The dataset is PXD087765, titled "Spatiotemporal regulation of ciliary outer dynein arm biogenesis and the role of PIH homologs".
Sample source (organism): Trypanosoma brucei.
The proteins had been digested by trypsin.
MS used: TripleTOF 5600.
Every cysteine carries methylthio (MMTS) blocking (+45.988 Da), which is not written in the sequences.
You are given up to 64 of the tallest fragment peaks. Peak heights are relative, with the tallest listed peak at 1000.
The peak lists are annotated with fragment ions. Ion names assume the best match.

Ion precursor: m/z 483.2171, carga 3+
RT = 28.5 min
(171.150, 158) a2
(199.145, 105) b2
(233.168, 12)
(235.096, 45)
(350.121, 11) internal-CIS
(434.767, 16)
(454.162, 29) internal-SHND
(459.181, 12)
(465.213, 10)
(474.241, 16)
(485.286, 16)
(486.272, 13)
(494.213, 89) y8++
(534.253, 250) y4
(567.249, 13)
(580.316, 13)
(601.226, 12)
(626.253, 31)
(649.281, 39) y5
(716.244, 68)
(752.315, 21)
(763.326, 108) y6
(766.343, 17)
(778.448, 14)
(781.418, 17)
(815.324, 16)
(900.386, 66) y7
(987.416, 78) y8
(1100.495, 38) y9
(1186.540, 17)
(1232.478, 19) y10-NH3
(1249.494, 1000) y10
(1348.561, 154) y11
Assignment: VVCISHNDPICR
How sure: 99%
Chemical formula: C58H98N18O17S4; Monoisotopic mass: 1446.6240 Da; Precursor mass error: +3.8 ppm; Matched intensity: 85%; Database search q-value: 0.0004; Protein: inorganic diphosphatase (Tb11.02.4910, Q384W5); Protein's organism: Trypanosoma brucei; Neutral mass: 1446.629 Da; Residues whose order the peaks leave open: P9-R12